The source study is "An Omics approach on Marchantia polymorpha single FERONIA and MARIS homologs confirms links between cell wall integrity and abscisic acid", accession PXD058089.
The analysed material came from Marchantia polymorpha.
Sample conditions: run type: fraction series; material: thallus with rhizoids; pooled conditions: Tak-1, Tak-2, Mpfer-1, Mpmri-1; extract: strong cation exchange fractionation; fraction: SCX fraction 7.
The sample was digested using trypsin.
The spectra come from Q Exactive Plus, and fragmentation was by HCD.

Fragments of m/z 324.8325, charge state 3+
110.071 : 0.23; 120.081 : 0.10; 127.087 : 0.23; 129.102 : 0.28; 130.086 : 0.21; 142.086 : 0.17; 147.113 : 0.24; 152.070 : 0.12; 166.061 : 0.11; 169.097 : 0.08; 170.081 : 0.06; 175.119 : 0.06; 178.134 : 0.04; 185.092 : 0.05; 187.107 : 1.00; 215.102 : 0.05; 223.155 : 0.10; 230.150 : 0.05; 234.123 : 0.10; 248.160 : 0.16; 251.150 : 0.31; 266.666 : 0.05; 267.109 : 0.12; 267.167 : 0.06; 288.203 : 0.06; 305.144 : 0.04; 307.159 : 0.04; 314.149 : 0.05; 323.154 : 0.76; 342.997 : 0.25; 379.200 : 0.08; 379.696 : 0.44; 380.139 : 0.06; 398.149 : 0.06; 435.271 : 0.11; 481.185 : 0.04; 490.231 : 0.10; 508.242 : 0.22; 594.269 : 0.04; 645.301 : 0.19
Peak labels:
m/z 147.113: y1 +K
m/z 248.160: y2 +T
m/z 379.200: y3 +M
m/z 508.242: y4 +E
m/z 645.301: y5 +H
m/z 323.154: y5^2
m/z 379.696: y6^2 +L
m/z 215.102: b2 +DV
m/z 129.102: y1-H2O
m/z 130.086: y1-NH3
m/z 230.150: y2-H2O
m/z 490.231: y4-H2O
m/z 314.149: y5-H2O^2
m/z 187.107: a2
m/z 223.155: internal LH-CO
m/z 251.150: internal LH
m/z 267.109: internal HE
m/z 380.139: internal HEM-H2O
m/z 398.149: internal HEM
m/z 110.071: imm. H
Call: DVLHEMTK [firm]
Mods: none | Monoisotopic mass: 971.4746 Da | Precursor error: +1.1 ppm | Explained intensity: 72% | Cleavages seen: 6 of 7 | Protein: VHS domain-containing protein (AXG93_1276s1050, A0A176WGY4) | Organism: Marchantia polymorpha | Observed mass: 971.476 Da